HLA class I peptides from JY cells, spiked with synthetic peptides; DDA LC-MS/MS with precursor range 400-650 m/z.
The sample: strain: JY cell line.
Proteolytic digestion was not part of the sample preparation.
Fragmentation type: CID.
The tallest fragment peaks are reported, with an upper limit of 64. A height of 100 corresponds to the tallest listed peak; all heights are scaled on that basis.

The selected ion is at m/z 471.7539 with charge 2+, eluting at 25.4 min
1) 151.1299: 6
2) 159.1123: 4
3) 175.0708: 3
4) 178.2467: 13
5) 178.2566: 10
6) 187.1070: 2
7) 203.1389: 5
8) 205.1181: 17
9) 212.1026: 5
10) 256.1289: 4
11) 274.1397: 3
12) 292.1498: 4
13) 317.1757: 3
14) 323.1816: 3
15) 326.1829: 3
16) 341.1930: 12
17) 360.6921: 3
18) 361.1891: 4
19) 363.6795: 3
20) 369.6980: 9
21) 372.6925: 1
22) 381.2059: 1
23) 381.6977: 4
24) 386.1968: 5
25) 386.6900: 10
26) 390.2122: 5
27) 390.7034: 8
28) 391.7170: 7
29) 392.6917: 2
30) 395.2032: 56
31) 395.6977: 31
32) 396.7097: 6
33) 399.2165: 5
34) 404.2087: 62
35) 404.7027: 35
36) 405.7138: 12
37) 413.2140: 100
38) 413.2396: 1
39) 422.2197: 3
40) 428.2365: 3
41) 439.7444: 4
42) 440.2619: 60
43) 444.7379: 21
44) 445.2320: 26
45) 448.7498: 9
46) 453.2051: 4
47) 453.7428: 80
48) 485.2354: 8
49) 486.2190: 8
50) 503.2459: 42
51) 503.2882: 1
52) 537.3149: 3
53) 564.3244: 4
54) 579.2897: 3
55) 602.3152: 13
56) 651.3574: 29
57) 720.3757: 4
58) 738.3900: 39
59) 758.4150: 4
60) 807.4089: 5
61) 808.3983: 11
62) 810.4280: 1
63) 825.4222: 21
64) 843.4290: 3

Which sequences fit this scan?
SPRVPNSSV
ID confidence: confident, 99%

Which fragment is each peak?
{"y2": 205.1181, "y3": 292.1498, "y5": 503.2459, "y6": 602.3152, "y7": 758.4150, "y8^2": 428.2365, "b3": 341.1930, "b4": 440.2619, "b5": 537.3149, "b6": 651.3574, "b6^2": 326.1829, "b7": 738.3900, "b7^2": 369.6980, "b8": 825.4222, "b8^2": 413.2140, "y2-H2O": 187.1070, "y3-H2O": 274.1397, "y5-H2O": 485.2354, "y5-NH3": 486.2190, "b3-H2O": 323.1816, "b6-H2O^2": 317.1757, "b7-H2O": 720.3757, "b7-H2O^2": 360.6921, "b7-NH3^2": 361.1891, "b8-H2O": 807.4089, "b8-NH3": 808.3983, "b8-H2O^2": 404.2087, "b8-NH3^2": 404.7027, "int(SS)": 175.0708, "int(PN)": 212.1026, "int(PRVPN)": 564.3244}

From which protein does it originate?
Dual E2 ubiquitin-conjugating enzyme/E3 ubiquitin-protein ligase BIRC6 (BIRC6, Q9NR09), residues 4258 to 4266.

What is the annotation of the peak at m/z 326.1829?
The peak at m/z 326.1829 is the ion b6^2, which here means the first 6 residues (SPRVPN), charge 2+.

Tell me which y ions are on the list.
y2, y3, y5, y6, y7 and y8.

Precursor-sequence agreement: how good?
Computed m/z 471.7538, giving +0.2 ppm error.